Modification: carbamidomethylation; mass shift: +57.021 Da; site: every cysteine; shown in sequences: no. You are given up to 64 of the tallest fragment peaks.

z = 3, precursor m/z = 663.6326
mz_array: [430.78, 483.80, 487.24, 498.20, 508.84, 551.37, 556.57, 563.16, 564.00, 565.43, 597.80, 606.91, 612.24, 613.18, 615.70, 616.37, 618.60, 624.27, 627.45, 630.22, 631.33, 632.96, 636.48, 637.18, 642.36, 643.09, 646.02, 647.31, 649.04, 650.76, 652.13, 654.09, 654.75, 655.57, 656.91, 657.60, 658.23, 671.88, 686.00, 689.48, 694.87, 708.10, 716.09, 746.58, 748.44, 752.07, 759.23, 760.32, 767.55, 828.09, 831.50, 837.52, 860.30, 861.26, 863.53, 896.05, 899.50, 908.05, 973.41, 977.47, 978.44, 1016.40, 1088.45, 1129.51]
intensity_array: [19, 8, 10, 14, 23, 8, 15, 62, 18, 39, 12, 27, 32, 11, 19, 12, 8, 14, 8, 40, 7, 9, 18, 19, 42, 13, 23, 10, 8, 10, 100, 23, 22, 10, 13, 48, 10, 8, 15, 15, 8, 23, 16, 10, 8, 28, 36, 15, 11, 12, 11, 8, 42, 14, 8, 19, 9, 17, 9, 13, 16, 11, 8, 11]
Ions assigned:
ion	m/z
y3 +YCR	498.20
y4 +N	612.24
y5 +M(ox)	759.23
y6 +T	860.30
y6^2	430.78
y7 +L	973.41
y8 +D	1088.45
y10^2 +NA	637.18
y11^2 +P	686.00
y12^2 +Y	767.55
y13^2 +K	831.50
y14^2 +E	896.05
y15^3 +P	630.22
b9	1016.40
b9^2	508.84
b10 +L	1129.51
b10^2	565.43
b11^2 +T	615.70
b12^2 +M(ox)	689.48
b13^2 +N	746.58
b14^2 +Y	828.09
b15^2 +C	908.05
precursor-H2O^3	657.60
y4 isotope	613.18
y5 isotope	760.32
y6 isotope	861.26
Candidates:
* TPEKYPNADLTM(ox)NYCR, confident
Chemical formula: C84H129N23O29S2; Precursor error: -0.4 ppm; Explained intensity: 44%; Species: Equus caballus; Neutral mass: 1987.876 Da

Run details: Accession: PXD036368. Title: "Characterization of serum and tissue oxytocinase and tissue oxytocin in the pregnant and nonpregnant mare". Species sampled: Equus caballus. Protease for the digest: trypsin. The experiment used Orbitrap Fusion as its mass spectrometer. The fragment scans are low resolution (about ±0.5 m/z).